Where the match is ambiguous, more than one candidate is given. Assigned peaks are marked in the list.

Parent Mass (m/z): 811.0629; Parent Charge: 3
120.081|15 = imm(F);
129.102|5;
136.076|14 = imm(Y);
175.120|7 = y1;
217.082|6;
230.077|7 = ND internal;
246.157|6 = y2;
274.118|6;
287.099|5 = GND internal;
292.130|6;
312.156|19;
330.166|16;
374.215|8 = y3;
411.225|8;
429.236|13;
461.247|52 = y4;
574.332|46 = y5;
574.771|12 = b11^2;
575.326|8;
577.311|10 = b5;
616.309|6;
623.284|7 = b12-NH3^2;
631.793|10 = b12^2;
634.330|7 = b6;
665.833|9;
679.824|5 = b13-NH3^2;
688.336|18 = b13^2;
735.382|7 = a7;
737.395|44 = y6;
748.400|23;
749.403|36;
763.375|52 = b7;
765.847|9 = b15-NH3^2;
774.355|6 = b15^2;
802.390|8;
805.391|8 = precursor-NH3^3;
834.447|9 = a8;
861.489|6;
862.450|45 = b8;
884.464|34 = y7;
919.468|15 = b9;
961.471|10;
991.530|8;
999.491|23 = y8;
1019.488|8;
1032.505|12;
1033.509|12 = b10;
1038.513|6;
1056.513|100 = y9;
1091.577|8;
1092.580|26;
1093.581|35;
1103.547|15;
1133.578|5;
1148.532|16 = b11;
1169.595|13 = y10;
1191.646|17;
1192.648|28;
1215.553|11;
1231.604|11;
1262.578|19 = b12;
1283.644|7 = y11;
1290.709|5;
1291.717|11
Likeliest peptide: LRGSYGEVGNDNLGDFYISQAR
Certainty: very high, 99%
Other contenders: none in contention
Monoisotopic mass: 2430.1564 Da | Error: +4.3 ppm | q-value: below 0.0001 | Protein match: TonB-dependent receptor plug (Celly_0671, F0RBA3) | Position in protein: 669-690 | Species: Cellulophaga lytica | Precursor neutral mass: 2430.167 Da | Order not fixed by the main ion series: L1-Y5

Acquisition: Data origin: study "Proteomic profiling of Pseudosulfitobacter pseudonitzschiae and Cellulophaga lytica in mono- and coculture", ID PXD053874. Organisms in this study: Cellulophaga lytica and Pseudosulfitobacter pseudonitzschiae. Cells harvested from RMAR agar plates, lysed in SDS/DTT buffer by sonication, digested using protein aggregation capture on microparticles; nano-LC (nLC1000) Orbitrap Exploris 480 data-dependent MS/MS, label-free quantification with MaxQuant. The sample: material: cells from agar colonies; medium: RMAR agar (1.2% agar). The peptides come from proteins digested with trypsin. Acquisition: HCD on Orbitrap Exploris 480.